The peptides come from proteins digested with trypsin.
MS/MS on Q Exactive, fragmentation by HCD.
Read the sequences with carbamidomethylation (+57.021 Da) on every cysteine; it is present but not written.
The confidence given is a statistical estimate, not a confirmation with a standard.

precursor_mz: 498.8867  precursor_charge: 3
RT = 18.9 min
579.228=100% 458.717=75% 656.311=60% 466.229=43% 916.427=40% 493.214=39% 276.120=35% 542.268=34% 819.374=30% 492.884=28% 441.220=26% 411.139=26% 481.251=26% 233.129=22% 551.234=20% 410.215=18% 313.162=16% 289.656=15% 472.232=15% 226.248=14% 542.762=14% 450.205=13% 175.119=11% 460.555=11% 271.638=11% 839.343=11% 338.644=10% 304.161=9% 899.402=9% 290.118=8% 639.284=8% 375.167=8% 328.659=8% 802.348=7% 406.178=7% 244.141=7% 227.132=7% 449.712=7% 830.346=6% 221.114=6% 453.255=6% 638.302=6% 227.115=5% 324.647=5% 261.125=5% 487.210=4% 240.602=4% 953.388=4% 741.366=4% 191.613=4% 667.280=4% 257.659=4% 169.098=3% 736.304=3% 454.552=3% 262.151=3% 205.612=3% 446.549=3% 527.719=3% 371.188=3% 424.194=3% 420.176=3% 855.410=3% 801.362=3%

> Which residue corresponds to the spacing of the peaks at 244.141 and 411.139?
Here the gap is 166.998, a match for serine (S) with phosphorylation with its residue mass of 166.998.

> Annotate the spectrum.
175.12 = y1+, 304.16 = y2+, 441.22 = y3+, 221.11 = y3++, 542.27 = y4+, 271.64 = y4++, 656.31 = y5+, 328.66 = y5++, 819.37 = y6+, 916.43 = y7+, 458.72 = y7++, 542.76 = y9++, 244.14 = b2+, 411.14 = b3+, 579.23 = b5+, 290.12 = b5++, 338.64 = b6++, 839.34 = b7+, 420.18 = b7++, 953.39 = b8+, 527.72 = b9++, 424.19 = y3-NH3+, 638.30 = y5-H2O+, 639.28 = y5-NH3+, 801.36 = y6-H2O+, 802.35 = y6-NH3+, 899.40 = y7-NH3+, 449.71 = y7-H2O++, 450.21 = y7-NH3++, 227.12 = b2-NH3+, 313.16 = b3-H3PO4+, 410.22 = b4-H3PO4+, 205.61 = b4-H3PO4++, 481.25 = b5-H3PO4+, 289.66 = b6-H3PO4++, 741.37 = b7-H3PO4+, 371.19 = b7-H3PO4++, 855.41 = b8-H3PO4+, 551.23 = a5+, 466.23 = p-H3PO4+++, 492.88 = p-H2O+++, 493.21 = p-NH3+++, 169.10 = internal PA, 233.13 = internal PY-CO, 261.13 = internal PY, 375.17 = internal PYN

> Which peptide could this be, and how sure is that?
SRS[Phospho]PAPYNTHER (prob. 99%)